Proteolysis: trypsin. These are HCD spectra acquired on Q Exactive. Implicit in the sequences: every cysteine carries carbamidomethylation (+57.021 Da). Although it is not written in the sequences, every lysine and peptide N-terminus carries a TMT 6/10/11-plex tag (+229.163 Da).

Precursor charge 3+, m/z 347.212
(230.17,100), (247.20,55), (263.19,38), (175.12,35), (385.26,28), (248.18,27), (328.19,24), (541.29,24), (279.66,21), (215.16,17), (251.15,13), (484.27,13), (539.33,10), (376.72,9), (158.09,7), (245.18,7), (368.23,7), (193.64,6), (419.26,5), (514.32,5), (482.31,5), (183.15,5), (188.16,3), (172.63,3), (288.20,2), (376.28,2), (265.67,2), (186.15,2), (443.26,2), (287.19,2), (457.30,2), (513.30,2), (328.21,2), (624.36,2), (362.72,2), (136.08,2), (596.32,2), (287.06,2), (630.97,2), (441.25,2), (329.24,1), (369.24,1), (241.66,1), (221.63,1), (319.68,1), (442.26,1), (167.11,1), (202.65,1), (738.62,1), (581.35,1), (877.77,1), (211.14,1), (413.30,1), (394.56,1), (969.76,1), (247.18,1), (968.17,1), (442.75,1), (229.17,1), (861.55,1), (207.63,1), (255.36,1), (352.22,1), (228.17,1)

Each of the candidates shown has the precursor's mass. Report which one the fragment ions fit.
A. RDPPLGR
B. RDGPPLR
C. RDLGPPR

B
Totals of matched b and y ions: 4 for A, 11 for B and 4 for C.

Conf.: 99%
Explained peaks:
175.12  y1 +R
288.20  y2 +L
385.26  y3 +P
482.31  y4 +P
241.66  y4^2
539.33  y5 +G
193.64  b1^2 +R
251.15  b2^2 +D
279.66  b3^2 +G
328.19  b4^2 +P
376.72  b5^2 +P
158.09  y1-17
368.23  y3-17
484.27  b2-17
541.29  b3-17
319.68  b4-17^2
230.17  intact tag